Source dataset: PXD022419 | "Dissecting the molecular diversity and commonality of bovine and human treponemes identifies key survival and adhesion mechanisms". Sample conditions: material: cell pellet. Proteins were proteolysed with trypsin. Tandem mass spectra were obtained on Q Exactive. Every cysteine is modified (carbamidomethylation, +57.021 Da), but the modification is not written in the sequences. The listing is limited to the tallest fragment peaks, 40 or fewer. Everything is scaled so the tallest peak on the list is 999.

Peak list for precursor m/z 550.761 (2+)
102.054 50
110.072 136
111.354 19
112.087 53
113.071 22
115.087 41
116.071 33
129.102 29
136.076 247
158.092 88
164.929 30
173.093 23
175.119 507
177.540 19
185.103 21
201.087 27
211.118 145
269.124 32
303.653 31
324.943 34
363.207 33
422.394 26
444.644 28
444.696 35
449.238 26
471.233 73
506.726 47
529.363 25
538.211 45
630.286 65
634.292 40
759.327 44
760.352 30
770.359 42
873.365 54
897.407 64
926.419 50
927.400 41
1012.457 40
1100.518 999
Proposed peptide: ARNEYYER (prob. 99%)
Modified residues: none
Cleavages seen: 5 of 7
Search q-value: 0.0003
Order taken from the database: A1-R2, Y6-E7
What each peak is: immonium E = 102.054 | immonium R-17 = 112.087 | immonium Y = 136.076 | y1-17 = 158.092 | y1 = 175.119 | b2-17 = 211.118 | b4 = 471.233 | y7-17^2+ = 506.726 | y4 = 630.286 | b5 = 634.292 | y5 = 759.327 | y6 = 873.365 | y7-17 = 1012.457